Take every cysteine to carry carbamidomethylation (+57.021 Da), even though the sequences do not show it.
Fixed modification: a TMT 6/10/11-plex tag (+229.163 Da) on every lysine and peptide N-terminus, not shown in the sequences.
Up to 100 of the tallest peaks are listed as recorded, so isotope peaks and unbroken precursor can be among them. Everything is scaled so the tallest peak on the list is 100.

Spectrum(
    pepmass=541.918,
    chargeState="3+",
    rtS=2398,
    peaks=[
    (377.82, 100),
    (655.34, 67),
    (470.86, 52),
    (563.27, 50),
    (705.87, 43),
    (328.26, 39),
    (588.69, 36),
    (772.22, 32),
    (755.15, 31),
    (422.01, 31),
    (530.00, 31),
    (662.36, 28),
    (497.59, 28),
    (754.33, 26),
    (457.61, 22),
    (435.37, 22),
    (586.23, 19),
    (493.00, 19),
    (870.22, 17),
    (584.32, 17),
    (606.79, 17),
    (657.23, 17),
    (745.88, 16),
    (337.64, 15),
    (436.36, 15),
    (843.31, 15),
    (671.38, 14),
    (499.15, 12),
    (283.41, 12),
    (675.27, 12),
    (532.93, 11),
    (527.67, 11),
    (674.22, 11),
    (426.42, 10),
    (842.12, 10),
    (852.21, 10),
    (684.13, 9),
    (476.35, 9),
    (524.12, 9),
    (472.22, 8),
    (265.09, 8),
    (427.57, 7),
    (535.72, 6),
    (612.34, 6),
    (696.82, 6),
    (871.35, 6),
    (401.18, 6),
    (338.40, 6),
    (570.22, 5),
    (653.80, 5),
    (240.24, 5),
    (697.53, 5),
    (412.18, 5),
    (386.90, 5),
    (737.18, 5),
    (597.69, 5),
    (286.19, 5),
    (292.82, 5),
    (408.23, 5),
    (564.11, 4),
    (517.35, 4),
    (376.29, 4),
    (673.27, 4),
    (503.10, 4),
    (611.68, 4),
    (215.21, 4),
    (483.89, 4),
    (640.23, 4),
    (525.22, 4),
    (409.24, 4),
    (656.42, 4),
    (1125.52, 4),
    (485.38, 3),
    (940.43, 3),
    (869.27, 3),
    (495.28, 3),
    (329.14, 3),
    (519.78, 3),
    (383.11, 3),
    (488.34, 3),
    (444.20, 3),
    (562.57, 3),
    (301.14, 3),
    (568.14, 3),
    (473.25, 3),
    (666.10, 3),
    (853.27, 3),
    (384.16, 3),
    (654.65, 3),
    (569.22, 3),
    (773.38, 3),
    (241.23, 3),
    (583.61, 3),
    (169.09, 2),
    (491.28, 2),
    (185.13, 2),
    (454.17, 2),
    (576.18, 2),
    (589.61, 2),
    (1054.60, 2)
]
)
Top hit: PVSAAVDANASES(ph)P (98%)
Formula: C62[13C]4H108N16[15N]O28P
Explained intensity: 61%
Species: Homo sapiens
Neutral mass: 1622.732 Da
Fragment assignments: y(2)-H3PO4 185.13, b(5)^2 328.26, b(6)^2 377.82, y(4)-H3PO4 401.18, b(2)-H2O 408.23, y(3) 412.18, b(7)-H2O^2 or b(2) 426.42, b(7)^2 435.37, b(8)^2 470.86, y(5)-H3PO4 472.22, y(5)-H3PO4 isotope 473.25, b(3)-H2O 495.28, y(4) 499.15, b(9)^2 527.67, b(10)^2 563.27, y(5) 570.22, b(4) 584.32, y(6)-H3PO4 586.23, b(11)^2 606.79, b(5) 655.34, b(5) isotope 656.42, y(7)-H3PO4 657.23, b(12)-H2O^2 662.36, y(6)-H2O 666.10, b(12)^2 671.38, y(6) 684.13, b(13)-H3PO4^2 705.87, b(13)-H2O^2 745.88, b(6) 754.33, y(7) 755.15, y(8)-H3PO4 772.22, y(8)-H3PO4 isotope 773.38, y(8)-H2O 852.21, y(8)-H2O isotope 853.27, y(8) 870.22, b(8) 940.43, b(9) 1054.60, b(10) 1125.52

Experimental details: This one is from Homo sapiens. Nuclear/cytosolic fractionation; LysC/trypsin digestion, TMT labelling and pooling, Fe-NTA phosphopeptide enrichment, high-pH reversed-phase fractionation (6 fractions); nanoLC on Accucore150 C18, Orbitrap Fusion Lumos, SPS-MS3 TMT. Sample details: strain: HEK293T; material: cells; extract: phosphopeptide enrichment (Fe-NTA); fraction: 3. The peptides come from proteins digested with trypsin. Setup: Orbitrap Fusion Lumos, CID. Low-resolution MS/MS; allow 0.5 m/z on fragment masses.